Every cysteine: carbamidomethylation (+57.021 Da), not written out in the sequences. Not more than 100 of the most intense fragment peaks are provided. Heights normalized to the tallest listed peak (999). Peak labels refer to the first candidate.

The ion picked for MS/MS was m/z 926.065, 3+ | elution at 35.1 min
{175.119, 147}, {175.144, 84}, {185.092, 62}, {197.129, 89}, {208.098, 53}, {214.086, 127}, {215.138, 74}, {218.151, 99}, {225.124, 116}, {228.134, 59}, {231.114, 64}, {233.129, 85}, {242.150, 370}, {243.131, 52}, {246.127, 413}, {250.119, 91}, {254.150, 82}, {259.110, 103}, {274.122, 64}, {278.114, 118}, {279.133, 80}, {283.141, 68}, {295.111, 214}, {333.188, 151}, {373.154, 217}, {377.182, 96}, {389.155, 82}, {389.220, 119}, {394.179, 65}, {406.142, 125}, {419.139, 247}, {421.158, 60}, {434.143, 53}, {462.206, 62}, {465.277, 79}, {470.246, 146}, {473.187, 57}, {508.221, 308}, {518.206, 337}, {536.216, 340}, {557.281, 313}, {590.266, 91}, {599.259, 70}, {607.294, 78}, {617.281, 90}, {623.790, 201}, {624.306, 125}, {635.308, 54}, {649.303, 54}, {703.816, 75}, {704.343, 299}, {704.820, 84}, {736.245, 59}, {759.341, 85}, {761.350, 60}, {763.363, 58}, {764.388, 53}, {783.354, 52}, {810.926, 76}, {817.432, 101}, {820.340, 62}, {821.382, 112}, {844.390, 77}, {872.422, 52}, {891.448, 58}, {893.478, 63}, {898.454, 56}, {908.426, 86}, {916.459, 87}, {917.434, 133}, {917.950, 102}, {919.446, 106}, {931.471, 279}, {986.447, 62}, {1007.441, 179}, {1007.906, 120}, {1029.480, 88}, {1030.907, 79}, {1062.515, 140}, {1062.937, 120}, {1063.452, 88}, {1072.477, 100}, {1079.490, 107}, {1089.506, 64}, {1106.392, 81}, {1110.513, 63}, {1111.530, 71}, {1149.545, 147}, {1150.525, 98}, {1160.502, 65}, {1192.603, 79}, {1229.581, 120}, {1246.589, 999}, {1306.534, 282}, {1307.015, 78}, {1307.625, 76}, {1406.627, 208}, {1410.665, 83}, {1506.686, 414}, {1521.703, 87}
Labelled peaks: 175.12 = y1, 333.19 = y3, 470.25 = y4, 557.28 = y5, 704.34 = y6, 817.43 = y7, 931.47 = y8, 1062.52 = y9, 1149.55 = y10, 1246.59 = y11, 1406.63 = y12, 703.82 = y12(2+), 242.15 = b2, 389.22 = b3, 1229.58 = y11-NH3, 225.12 = b2-NH3, 394.18 = internal-FM(+15.99)V
Putative peptide: LQFM(+15.99)VQGCENM(+15.99)CPSMNLFSHGTR
Posterior probability: 99%
PTMs: oxidation on M4 and oxidation on M11
Calculated monoisotopic mass: 2775.1696 Da
Backbone bonds with an ion: 13 of 22
Protein: Acrosomal protein SP-10 isoform X1 (ACRV1, A0A8U0NSS9)

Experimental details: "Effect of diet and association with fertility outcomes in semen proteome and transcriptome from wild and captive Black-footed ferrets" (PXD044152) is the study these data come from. Organism of origin: Mustela nigripes. Conditions of this sample: material: semen (pooled by diet group); method: C18 nanoLC 60 min, Orbitrap Exploris 480, data-dependent acquisition. Protease for the digest: trypsin.